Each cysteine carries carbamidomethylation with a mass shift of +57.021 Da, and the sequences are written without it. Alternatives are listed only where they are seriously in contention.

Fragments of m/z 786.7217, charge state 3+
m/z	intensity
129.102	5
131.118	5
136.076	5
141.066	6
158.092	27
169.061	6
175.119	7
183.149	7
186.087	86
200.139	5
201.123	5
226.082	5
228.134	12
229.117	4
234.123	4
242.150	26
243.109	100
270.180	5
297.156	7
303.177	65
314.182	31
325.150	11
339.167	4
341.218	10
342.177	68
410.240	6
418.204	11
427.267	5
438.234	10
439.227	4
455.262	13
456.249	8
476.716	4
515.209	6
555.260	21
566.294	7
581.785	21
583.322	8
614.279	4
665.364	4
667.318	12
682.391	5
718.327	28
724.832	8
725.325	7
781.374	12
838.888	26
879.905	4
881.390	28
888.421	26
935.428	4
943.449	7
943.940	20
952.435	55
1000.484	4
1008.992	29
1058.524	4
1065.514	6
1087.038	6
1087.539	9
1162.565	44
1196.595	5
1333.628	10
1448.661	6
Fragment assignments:
imm Y 136.08
a2+ 158.09
b2-NH3+ 169.06
y1+ 175.12
b2+ 186.09
QV-CO internal 200.14
DL-CO internal 201.12
b3-NH3+ 226.08
QV internal 228.13
DL internal 229.12
LQ internal 242.15
b3+ 243.11
GVL internal 270.18
y2+ 303.18
a4+ 314.18
b4-NH3+ 325.15
VLQ internal 341.22
b4+ 342.18
y3+ 418.20
a5+ 427.27
b5-NH3+ 438.23
b5+ 455.26
LQVD internal 456.25
y7++ 476.72
y4+ 555.26
b6-NH3+ 566.29
y9++ 581.79
b6+ 583.32
b7-NH3+ 665.36
y11++ 667.32
b7+ 682.39
y5+ 718.33
y12++ 724.83
y13++ 781.37
y14++ 838.89
y15-NH3++ 879.91
y6+ 881.39
y15++ 888.42
y16-H2O++ 943.45
y16-NH3++ 943.94
y7+ 952.44
y17-NH3++ 1000.48
y17++ 1008.99
y18++ 1058.52
y8+ 1065.51
y19++ 1087.04
y19++ M+1 1087.54
y9+ 1162.57
b12+ 1196.60
y11+ 1333.63
y12+ 1448.66
Peptide call: NAGVLQVDLDGNPIAYYHDQR, secure
Elemental formula: C103H156N30O34
Calculated monoisotopic mass: 2357.1400 Da
Precursor error: +1.4 ppm
Bonds covered: 18 of 20
Stretches of unproven order: N1-A2, G11-N12

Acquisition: Sampled organism(s): Arabidopsis thaliana. Conditions of this sample: strain: Columbia-0; genotype: wild type. Protease used: trypsin. The instrument in this experiment was Q Exactive HF; ions were fragmented by HCD.